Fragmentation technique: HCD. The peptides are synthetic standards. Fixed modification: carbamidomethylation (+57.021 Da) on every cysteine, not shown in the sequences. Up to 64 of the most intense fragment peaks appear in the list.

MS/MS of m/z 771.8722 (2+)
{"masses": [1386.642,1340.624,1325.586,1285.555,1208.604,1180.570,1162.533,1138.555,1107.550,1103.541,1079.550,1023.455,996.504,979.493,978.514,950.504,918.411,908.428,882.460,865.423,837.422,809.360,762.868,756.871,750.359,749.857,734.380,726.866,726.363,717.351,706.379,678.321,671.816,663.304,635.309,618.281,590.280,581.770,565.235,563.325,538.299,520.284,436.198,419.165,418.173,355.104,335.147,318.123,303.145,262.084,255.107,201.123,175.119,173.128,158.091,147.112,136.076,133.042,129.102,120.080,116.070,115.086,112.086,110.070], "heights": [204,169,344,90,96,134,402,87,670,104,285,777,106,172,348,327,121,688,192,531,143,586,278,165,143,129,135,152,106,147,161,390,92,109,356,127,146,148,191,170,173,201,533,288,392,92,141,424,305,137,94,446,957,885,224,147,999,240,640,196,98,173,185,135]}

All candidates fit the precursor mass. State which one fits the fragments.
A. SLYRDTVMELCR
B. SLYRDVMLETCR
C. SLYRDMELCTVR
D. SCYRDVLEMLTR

SLYRDVMLETCR, candidate B.

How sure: almost certain, 99%
Annotated peaks: 112.09 imm(R-NH3); 133.04 imm(C(cam)); 136.08 imm(Y); 158.09 y1-NH3; 173.13 a2; 175.12 y1; 201.12 b2; 262.08 int TC; 318.12 y2-NH3; 335.15 y2; 419.17 y3-NH3; 436.20 y3; 520.28 b4; 565.24 y4; 581.77 y9-NH3 2+; 590.28 y9 2+; 618.28 b5-NH3; 635.31 b5; 663.30 y10-NH3 2+; 671.82 y10 2+; 678.32 y5; 717.35 b6-NH3; 734.38 b6; 762.87 precursor-H2O 2+; 809.36 y6; 837.42 a7; 865.42 b7; 908.43 y7; 950.50 a8; 978.51 b8; 1023.46 y8; 1079.55 a9; 1107.55 b9; 1162.53 y9-NH3; 1208.60 b10; 1325.59 y10-NH3